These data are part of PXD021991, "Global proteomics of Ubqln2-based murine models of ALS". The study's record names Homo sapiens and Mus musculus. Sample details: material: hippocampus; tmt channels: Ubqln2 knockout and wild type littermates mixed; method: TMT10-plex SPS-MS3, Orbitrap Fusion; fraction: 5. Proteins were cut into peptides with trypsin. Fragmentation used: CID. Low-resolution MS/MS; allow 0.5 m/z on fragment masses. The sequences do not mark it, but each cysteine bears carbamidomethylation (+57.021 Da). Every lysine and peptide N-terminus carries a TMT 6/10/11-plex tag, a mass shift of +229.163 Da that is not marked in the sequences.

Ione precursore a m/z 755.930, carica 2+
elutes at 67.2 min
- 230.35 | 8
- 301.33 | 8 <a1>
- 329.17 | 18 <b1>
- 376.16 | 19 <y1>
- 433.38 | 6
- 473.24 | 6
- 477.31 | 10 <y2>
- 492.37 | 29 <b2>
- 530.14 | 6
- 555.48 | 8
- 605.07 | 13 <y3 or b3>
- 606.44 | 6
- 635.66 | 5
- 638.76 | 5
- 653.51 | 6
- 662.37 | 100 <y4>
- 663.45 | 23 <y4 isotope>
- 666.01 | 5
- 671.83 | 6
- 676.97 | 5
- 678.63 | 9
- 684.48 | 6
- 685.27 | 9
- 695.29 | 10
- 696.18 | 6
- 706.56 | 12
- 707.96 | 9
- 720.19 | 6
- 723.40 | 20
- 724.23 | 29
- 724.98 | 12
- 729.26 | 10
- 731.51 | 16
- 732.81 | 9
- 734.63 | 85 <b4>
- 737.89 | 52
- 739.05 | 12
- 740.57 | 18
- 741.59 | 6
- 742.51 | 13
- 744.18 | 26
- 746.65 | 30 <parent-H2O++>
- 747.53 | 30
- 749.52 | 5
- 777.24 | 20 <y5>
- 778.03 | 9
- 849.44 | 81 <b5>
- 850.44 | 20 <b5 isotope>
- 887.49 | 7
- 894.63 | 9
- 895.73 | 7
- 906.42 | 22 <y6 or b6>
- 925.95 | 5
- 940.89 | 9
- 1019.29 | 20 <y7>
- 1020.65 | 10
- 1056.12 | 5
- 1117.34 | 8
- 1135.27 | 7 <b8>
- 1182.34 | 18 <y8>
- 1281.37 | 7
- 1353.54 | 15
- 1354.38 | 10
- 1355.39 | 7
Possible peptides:
1. VYLEN(+0.98)GQTK: good, 95%
Chemical formula: C62[13C]8H113N13[15N]2O21
Monoisotopic mass: 1509.8445 Da
Bond coverage: 6 of 8
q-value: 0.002
Measured neutral mass: 1509.845 Da
Order not fixed by the main ion series: L3-E4, G6-Q7